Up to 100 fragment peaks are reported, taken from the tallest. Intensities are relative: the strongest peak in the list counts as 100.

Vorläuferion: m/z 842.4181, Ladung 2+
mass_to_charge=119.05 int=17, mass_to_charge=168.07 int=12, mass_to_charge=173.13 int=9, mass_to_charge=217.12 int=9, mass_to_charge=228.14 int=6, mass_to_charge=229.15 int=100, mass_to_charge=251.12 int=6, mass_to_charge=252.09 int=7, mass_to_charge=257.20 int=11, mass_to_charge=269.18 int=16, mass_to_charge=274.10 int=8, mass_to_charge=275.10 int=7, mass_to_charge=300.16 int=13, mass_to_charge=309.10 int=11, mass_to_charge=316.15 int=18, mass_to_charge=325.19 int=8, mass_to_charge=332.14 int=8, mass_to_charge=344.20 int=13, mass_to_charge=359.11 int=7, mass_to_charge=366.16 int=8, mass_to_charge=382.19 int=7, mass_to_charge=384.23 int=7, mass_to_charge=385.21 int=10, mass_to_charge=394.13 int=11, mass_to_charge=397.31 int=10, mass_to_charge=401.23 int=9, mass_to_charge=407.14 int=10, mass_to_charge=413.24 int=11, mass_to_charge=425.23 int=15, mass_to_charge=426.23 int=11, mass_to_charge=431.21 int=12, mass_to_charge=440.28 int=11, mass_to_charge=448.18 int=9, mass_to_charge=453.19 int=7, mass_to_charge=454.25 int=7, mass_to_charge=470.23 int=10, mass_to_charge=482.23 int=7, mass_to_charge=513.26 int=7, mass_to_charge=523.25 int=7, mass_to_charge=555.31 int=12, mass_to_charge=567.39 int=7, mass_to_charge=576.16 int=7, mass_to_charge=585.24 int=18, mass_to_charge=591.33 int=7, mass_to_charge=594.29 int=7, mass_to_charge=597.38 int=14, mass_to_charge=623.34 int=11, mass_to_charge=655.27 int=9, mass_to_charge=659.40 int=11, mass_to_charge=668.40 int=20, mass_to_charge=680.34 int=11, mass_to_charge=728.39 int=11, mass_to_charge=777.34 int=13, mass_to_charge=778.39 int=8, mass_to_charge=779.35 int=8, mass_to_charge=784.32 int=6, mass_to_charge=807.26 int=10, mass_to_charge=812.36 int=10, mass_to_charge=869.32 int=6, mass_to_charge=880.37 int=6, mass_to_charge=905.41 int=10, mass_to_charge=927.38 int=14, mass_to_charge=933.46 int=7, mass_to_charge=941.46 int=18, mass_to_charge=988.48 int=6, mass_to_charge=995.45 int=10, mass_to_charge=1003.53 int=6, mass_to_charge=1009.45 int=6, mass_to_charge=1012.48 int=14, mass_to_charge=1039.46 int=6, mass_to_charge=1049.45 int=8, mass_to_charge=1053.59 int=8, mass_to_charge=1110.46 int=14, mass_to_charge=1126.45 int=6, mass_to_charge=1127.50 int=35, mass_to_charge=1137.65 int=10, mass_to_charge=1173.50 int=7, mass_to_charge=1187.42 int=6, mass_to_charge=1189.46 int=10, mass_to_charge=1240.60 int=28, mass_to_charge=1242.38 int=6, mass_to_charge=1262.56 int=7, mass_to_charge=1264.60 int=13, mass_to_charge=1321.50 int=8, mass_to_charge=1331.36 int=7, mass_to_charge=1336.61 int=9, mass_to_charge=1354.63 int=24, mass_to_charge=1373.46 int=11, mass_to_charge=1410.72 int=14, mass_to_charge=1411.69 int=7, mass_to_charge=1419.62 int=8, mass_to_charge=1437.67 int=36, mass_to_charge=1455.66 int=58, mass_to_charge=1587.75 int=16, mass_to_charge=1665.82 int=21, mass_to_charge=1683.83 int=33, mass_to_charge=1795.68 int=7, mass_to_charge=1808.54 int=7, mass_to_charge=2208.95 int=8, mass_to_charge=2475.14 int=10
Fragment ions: 229.15 y2; 316.15 b3; 680.34 b6; 941.46 b8; 1012.48 b9; 1127.50 b10; 1240.60 b11; 1354.63 b12; 426.23 y4-18; 995.45 b9-17; 1437.67 b13-18; 173.13 a2; 1683.83 precursor; 300.16 ADL internal; 448.18 NFAD internal
Putative peptide: SIDLNHNFADLNTPL
Match probability: 99%
Mods: none | Calculated mass: 1682.8264 Da | Precursor error: -2.8 ppm | Matched intensity: 30% | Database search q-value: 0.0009

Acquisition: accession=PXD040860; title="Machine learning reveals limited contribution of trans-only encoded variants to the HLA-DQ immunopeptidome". Source species: Homo sapiens. The sample: run type: fraction series; strain: IHW09084; material: HLA-homozygous B lymphoblastoid cells; medium: RPMI with 15% fetal bovine serum and sodium pyruvate; extract: HLA-DQ-bound peptides (SPVL3 antibody affinity eluate); fraction: RP-HPLC fraction 23. A protease was not used on the sample before the peptides were measured. The instrument used was TripleTOF 5600.